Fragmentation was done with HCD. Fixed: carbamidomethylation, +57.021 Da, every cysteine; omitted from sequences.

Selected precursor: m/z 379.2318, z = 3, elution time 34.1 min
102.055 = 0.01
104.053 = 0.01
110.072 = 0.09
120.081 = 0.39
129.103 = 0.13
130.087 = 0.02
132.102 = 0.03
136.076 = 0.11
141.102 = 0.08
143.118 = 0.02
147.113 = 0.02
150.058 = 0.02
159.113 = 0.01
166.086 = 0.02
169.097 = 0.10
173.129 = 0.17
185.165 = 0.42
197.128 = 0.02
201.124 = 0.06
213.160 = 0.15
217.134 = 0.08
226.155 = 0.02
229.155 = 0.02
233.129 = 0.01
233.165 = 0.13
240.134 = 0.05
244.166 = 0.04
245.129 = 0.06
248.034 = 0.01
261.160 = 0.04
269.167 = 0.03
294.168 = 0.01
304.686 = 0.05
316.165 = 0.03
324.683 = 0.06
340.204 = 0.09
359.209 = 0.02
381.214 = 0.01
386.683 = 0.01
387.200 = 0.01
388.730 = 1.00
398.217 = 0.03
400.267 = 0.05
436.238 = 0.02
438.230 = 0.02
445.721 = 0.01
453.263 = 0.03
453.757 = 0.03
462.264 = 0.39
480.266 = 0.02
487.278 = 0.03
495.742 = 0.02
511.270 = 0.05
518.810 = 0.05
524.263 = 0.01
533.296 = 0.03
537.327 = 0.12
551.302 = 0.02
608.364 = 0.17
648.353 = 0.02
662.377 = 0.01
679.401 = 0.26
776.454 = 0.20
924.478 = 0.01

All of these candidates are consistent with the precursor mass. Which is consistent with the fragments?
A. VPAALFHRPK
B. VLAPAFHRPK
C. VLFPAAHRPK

C.

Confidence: 0.99
Explained peaks:
imm H 110.072
imm F 120.081
y1-18 129.103
y1-17 130.087
PA-28 internal 141.102
y1 147.113
PA internal 169.097
a2 185.165
b2 213.160
FP-28 internal 217.134
y2-18 226.155
LF-28 internal 233.165
PAA internal 240.134
y2 244.166
FP internal 245.129
LF internal 261.160
y4(2+) 269.167
HR internal 294.168
y5(2+) 304.686
FPA internal 316.165
y6(2+) 340.204
y7(2+) 388.730
y3 400.267
y8-17(2+) 453.757
y8(2+) 462.264
y9(2+) 518.810
PAAHR internal 533.296
y4 537.327
y5 608.364
y6-17 662.377
y6 679.401
y7 776.454